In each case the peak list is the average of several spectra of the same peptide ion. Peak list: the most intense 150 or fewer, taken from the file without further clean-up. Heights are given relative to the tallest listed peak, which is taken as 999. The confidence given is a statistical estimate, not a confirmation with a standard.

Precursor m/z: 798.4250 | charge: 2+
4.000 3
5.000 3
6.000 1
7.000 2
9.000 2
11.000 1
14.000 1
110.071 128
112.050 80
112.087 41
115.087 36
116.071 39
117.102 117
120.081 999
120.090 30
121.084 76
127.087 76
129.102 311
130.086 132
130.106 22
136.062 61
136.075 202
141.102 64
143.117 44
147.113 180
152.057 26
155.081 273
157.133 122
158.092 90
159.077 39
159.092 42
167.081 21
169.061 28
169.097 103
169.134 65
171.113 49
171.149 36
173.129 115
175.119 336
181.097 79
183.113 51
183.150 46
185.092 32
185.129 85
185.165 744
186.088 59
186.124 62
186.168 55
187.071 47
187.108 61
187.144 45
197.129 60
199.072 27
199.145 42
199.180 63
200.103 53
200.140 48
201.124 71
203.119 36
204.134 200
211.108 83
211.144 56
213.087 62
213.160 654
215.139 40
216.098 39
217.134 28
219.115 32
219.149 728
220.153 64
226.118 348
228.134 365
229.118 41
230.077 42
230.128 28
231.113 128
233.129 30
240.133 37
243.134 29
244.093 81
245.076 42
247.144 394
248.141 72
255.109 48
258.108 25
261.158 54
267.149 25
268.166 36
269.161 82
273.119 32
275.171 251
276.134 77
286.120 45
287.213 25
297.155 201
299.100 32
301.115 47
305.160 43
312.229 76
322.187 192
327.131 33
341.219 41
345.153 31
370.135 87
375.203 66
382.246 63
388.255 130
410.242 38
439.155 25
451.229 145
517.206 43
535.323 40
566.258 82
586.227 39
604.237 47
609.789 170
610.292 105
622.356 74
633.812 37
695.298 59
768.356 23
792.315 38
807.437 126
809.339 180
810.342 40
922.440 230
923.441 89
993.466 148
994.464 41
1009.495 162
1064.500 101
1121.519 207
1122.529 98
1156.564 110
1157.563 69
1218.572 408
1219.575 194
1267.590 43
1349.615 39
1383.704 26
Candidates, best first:
1. VIVQFSN(deam)GGASFIAGK | 99%
Modified residues: deamidation on N7
Chemical formula: C73H114N18O22
Bonds covered: 11 of 15
Species: Escherichia coli
Residues the ladder does not order: V1-I2, S6-N7, G8-A10
Peaks accounted for: 120.08 = imm. F, 185.17 = a2, 213.16 = b2, 129.10 = y1-18, 275.17 = y3, 204.13 = y2, 147.11 = y1, 1009.50 = y11, 130.09 = y1-17, 388.26 = y4, 807.44 = y9, 1156.56 = y12, 312.23 = b3, 121.08 = imm. F iso1, 622.36 = y6, 1157.56 = y12 iso1, 375.20 = internal-VQF, 186.12 = y2-18, 187.11 = y2-17, 186.09 = internal-GGA, 186.17 = a2 iso1, 301.12 = internal-N(deam)GGA, 1267.59 = y13-17, 230.08 = internal-N(deam)GG, 341.22 = internal-IVQ, 535.32 = y5, 216.10 = internal-GAS, 633.81 = y13-18^2, 273.12 = internal-GGAS, 130.11 = y1-18 iso1

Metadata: The sample derives from Escherichia coli. Tandem mass spectra were obtained by HCD.